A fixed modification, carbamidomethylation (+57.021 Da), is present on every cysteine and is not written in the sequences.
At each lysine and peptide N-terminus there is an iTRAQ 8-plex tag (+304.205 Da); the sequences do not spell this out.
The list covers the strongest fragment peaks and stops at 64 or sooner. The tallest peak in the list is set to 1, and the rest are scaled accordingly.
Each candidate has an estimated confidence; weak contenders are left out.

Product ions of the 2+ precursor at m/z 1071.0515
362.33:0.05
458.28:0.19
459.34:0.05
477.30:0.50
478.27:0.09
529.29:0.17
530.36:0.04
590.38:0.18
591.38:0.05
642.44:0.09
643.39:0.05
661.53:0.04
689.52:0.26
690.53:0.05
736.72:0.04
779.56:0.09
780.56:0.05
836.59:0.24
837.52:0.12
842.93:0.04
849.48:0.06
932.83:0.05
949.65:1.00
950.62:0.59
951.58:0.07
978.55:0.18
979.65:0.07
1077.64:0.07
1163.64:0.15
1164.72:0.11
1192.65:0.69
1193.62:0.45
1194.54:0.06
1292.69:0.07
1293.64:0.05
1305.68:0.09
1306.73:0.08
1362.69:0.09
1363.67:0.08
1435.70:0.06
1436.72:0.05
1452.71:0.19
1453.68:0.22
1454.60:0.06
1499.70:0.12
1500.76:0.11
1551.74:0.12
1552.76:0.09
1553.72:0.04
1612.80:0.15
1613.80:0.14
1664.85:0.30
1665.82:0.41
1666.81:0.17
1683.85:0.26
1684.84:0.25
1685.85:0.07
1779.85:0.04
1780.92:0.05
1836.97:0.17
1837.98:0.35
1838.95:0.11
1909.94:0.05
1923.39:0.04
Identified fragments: 362.33 -> b1 | 458.28 -> y4 | 477.30 -> b2 | 478.27 -> b2 M+1 | 529.29 -> y5 | 530.36 -> y5 M+1 | 590.38 -> b3 | 591.38 -> b3 M+1 | 642.44 -> y6 | 643.39 -> y6 M+1 | 661.53 -> a4 | 689.52 -> b4 | 690.53 -> b4 M+1 | 779.56 -> y7 | 780.56 -> y7 M+1 | 836.59 -> y8 | 837.52 -> y8 M+1 | 849.48 -> b5 | 949.65 -> y9 | 950.62 -> y9 M+1 | 978.55 -> b6 | 979.65 -> b6 M+1 | 1077.64 -> b7 | 1163.64 -> y11 | 1164.72 -> y11 M+1 | 1192.65 -> b8 | 1193.62 -> b8 M+1 | 1292.69 -> y12 | 1293.64 -> y12 M+1 | 1305.68 -> b9 | 1306.73 -> b9 M+1 | 1362.69 -> b10 | 1363.67 -> b10 M+1 | 1435.70 -> y13-NH3 | 1436.72 -> y13-NH3 M+1 | 1452.71 -> y13 | 1499.70 -> b11 | 1500.76 -> b11 M+1 | 1551.74 -> y14 | 1552.76 -> y14 M+1 | 1612.80 -> b12 | 1613.80 -> b12 M+1 | 1664.85 -> y15 | 1665.82 -> b13-H2O | 1666.81 -> b13-H2O M+1 | 1683.85 -> b13 | 1684.84 -> b13 M+1 | 1779.85 -> y16 | 1780.92 -> b14 | 1909.94 -> b15
Top candidate: GDLVCEVDLGHLAPEGR
Reliability: 99%
Chemical formula: C84[13C]7H149N26[15N]O30S; Calculated mass: 2140.0890 Da; Mass error: -0.2 ppm; Intensity explained: 86%; Source protein: 15-oxoprostaglandin 13-reductase (Ptgr3, D4A264); Location: 326-342; Observed mass: 2140.088 Da

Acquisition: The sample was obtained from Rattus rattus. Recorded for this sample: material: INS-1E insulinoma cells; strain: INS-1E. Enzyme used for proteolysis: trypsin. The peptide ions were fragmented by CID; the mass spectrometer was LTQ Orbitrap Velos. Fragments were measured at unit resolution, so match them within 0.5 m/z.